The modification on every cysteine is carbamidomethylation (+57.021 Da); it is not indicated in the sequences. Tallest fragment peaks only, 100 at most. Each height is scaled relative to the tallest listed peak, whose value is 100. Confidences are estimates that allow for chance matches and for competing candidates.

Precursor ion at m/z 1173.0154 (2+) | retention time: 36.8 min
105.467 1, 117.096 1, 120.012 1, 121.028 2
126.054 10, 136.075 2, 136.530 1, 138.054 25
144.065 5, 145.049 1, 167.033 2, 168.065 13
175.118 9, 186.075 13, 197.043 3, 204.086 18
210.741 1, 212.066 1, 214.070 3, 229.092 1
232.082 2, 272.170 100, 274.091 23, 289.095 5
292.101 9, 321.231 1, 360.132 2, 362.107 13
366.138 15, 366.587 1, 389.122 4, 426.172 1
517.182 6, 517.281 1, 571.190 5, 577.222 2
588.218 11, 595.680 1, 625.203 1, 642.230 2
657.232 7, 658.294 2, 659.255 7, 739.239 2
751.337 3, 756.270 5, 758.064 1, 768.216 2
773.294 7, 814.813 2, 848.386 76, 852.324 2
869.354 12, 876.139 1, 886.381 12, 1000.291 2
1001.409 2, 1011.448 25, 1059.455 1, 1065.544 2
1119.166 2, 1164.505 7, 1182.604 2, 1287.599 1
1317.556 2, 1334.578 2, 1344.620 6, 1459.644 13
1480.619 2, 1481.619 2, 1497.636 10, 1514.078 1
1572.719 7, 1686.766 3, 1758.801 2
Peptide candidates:
1) NNCQAANLN[Deamidated]GIYYPGGSYDPR: secure, 99%
Elemental formula: C100H145N29O35S; Calculated monoisotopic mass: 2344.0179 Da; Precursor mass error: -0.7 ppm; Share of listed intensity explained: 64%; Bonds covered: 14 of 20; Protein match: Fibrinogen alpha chain (FGA, P02671); Stretches of unproven order: I11-Y12, G15-D19
Assigned peaks: y1+ at 175.118, y2+ at 272.170, y7+ at 751.337, y8+ at 848.386, y9+ at 1011.448, y11+ at 1287.599, y12+ at 1344.620, y13+ at 1459.644, y14+ at 1572.719, y15+ at 1686.766, b2+ at 229.092, b3+ at 389.122, b4+ at 517.182, b5+ at 588.218, b6+ at 659.255, b7+ at 773.294, b8+ at 886.381, b9+ at 1001.409, b12+ at 1334.578, b13+ at 1497.636, b2-NH3+ at 212.066, b5-NH3+ at 571.190, b6-NH3+ at 642.230, b7-NH3+ at 756.270, b8-NH3+ at 869.354, b12-NH3+ at 1317.556, b13-NH3+ at 1480.619, parent-NH3++ at 1164.505, int. CQ at 289.095, int. CQA at 360.132, int. PGGSYD at 577.222, immonium Y at 136.075, b13-NH3+ 13C at 1481.619

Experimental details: Sample organism: Homo sapiens. Trypsin digestion, strong anion exchange enrichment with 0.4/0.8/1.6 M NaCl elution, chondroitinase ABC partial depolymerization; LC-MS/MS with HCD on Q Exactive (some on Orbitrap Fusion); variable collision energy and sodium adducts. The sample: material: urine. Fragmentation mode: HCD.